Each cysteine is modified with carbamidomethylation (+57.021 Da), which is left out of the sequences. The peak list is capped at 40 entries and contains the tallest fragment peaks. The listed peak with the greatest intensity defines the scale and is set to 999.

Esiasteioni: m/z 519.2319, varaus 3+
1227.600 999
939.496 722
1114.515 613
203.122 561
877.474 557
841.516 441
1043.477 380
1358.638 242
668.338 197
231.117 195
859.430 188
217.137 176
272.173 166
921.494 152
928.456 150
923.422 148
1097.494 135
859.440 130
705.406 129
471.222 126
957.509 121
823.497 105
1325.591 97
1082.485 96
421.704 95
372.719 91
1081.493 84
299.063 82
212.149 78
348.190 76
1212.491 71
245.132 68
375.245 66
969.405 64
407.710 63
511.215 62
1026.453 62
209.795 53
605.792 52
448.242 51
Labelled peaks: a2 (203.122), internal ML-CO (217.137), b2 (231.117), internal ML (245.132), y3 (348.190), y7-NH3++ (421.704), y7 (859.430), y8-H3PO4 (928.456), y9-H3PO4 (1043.477), y10-H3PO4 (1114.515), y10 (1212.491), y11-H3PO4 (1227.600), y11 (1325.591), y12-H3PO4 (1358.638)
Proposed peptide: VMLADS[Phospho]PREESNK
Probability correct: 98%
Modified residues: phosphorylation on S6 | Molecular formula: C60H103N18O26PS | Share of listed intensity explained: 49% | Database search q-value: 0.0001 | Protein match: RNA-binding protein 45 (RBM45, Q8IUH3) | Position in protein: 459-471 | Precursor neutral mass: 1554.674 Da | Order not shown by the fragments: V1-M2, A4-S6, P7-E10, S11-K13

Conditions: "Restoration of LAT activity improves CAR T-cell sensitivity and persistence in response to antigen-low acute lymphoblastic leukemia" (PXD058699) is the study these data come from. The sample material stems from Homo sapiens. Cleaved with trypsin. Acquisition instrument: Q Exactive HF-X. The software merged each recognised isotope cluster into one peak at charge 1.